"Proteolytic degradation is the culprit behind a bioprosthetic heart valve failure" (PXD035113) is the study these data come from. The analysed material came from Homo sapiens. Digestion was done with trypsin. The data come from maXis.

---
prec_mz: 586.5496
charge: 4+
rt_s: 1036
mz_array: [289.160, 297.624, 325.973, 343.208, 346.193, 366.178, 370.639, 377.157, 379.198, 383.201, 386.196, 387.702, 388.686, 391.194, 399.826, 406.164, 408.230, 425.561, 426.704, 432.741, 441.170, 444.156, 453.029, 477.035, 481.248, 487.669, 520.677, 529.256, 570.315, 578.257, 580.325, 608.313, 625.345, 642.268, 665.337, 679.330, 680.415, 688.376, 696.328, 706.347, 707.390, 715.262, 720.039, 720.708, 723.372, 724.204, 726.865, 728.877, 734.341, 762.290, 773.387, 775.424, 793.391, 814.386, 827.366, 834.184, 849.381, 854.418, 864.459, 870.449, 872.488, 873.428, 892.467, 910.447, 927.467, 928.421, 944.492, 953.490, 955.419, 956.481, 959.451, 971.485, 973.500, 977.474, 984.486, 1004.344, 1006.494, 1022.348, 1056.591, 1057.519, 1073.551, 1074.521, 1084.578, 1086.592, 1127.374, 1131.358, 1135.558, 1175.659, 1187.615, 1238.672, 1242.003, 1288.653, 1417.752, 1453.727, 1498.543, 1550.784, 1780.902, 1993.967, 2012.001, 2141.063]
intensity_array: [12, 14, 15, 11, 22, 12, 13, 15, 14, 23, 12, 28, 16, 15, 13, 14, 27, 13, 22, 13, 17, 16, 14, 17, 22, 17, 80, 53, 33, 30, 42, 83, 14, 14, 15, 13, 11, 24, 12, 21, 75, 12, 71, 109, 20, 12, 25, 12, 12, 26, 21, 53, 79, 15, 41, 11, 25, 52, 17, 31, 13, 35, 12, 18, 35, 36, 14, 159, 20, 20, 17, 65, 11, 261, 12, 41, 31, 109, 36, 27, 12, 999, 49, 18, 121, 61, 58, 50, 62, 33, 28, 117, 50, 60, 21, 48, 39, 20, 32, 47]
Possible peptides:
1. GQPREPQVYTLPPSREEMTK, 99%
Chemical formula: C101H163N29O33S | Precursor error: +0.2 ppm | Share of listed intensity explained: 44% | Bond coverage: 10 of 19 | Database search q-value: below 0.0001 | Precursor neutral mass: 2342.169 Da | Stretches of unproven order: G1-Q2, P3-P6, P13-S14, R15-E17, M18-K20
Marked peaks: 379.198 = y3, 977.474 = y8, 1074.521 = y9, 1187.615 = y10, 1288.653 = y11, 720.039 = y18^3, 665.337 = b6, 793.391 = b7, 892.467 = b8, 1550.784 = b14, 959.451 = y8-18, 1057.519 = y9-17, 529.256 = y9-17^2, 2141.063 = y18-17, 388.686 = b7-17^2, 723.372 = b13-18^2, 383.201 = internal PRE, 391.194 = internal QVY, 608.313 = internal PREPQ, 696.328 = internal PPSREE